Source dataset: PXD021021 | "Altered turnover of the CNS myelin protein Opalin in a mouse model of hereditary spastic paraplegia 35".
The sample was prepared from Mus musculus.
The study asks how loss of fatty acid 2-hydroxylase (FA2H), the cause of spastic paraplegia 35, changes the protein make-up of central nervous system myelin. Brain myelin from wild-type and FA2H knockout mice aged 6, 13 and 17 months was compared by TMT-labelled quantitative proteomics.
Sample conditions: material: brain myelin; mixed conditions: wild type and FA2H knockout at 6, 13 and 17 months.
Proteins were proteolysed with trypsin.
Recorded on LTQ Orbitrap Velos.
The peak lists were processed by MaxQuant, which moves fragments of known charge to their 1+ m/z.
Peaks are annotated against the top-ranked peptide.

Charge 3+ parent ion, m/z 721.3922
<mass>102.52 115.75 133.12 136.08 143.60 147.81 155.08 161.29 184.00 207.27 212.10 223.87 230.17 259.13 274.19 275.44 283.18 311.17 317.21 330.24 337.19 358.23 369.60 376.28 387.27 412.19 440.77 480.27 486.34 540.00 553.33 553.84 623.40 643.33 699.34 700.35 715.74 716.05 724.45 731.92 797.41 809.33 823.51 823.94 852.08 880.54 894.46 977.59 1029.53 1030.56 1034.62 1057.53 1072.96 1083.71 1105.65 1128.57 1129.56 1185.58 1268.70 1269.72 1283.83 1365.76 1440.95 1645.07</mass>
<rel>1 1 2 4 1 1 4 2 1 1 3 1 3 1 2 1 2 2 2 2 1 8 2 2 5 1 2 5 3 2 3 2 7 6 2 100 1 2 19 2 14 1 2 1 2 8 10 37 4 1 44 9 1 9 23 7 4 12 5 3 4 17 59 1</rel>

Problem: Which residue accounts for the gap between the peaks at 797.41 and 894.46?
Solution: The gap amounts to 97.05; the matching residue is proline (P) at residue mass 97.05.

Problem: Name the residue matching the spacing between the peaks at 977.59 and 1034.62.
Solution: The two peaks differ by 57.03; this matches glycine (G), residue mass 57.02.

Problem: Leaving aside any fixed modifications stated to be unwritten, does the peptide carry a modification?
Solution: Yes, the peptide bears a TMT 6/10/11-plex tag on the N-terminus.

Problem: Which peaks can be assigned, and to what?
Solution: 136.08 immonium Y; 155.08 int(GP); 212.10 int(GPG); 230.17 whole tag; 274.19 y2; 311.17 int(GPGV); 317.21 b1; 387.27 y3; 440.77 y8 2+; 480.27 b2; 486.34 y4; 553.33 y11 2+; 623.40 y5; 643.33 b3; 700.35 b4; 724.45 y6; 731.92 y14 2+; 797.41 b5; 823.51 y7; 880.54 y8; 894.46 b6; 977.59 y9; 1029.53 a7; 1034.62 y10; 1057.53 b7; 1105.65 y11; 1128.57 b8; 1185.58 b9; 1268.70 y12; 1365.76 y13

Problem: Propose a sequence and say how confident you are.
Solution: [TMT6plex]-SYYGPPYAGPGVTHVIVR (99%)

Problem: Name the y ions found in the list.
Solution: y2, y3, y4, y5, y6, y7, y8, y9, y10, y11, y12, y13 and y14.